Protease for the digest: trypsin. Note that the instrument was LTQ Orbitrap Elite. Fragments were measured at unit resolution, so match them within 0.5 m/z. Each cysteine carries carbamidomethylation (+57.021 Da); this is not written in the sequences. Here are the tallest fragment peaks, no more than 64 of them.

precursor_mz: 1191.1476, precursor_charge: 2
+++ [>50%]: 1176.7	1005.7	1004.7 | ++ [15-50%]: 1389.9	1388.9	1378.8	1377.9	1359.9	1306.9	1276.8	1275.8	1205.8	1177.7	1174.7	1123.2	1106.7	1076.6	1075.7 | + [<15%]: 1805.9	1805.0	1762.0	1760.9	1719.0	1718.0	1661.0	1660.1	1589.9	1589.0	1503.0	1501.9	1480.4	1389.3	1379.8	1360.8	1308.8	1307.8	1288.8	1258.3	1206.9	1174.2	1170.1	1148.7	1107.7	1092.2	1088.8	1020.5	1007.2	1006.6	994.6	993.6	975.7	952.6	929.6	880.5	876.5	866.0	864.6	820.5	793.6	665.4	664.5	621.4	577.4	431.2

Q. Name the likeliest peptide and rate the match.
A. HWPSLTASLLVTAPSGVSPYGIK
Assignment confidence: confident

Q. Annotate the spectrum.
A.
  577.4 y5
  621.4 b5
  664.5 y6
  793.6 b7
  820.5 y8
  880.5 b8
  975.7 b9-H2O
  993.6 b9
  994.6 b9 iso1
  1004.7 y10
  1005.7 y10 iso1
  1075.7 y11
  1076.6 y11 iso1
  1088.8 b10-H2O
  1106.7 b10
  1107.7 b10 iso1
  1176.7 y12
  1177.7 y12 iso1
  1205.8 b11
  1206.9 b11 iso1
  1275.8 y13
  1276.8 y13 iso1
  1288.8 b12-H2O
  1306.9 b12
  1307.8 b12 iso1
  1359.9 b13-H2O
  1360.8 b13-H2O iso1
  1377.9 b13
  1378.8 b13 iso1
  1388.9 y14
  1501.9 y15
  1503.0 y15 iso1
  1589.0 y16
  1589.9 y16 iso1
  1660.1 y17
  1718.0 b17
  1719.0 b17 iso1
  1805.0 b18
  1805.9 b18 iso1

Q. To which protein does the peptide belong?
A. Transporter (BAE27_08720, A0A1E7YM12), residues 168 to 190 (other genes whose proteins hold it: 1).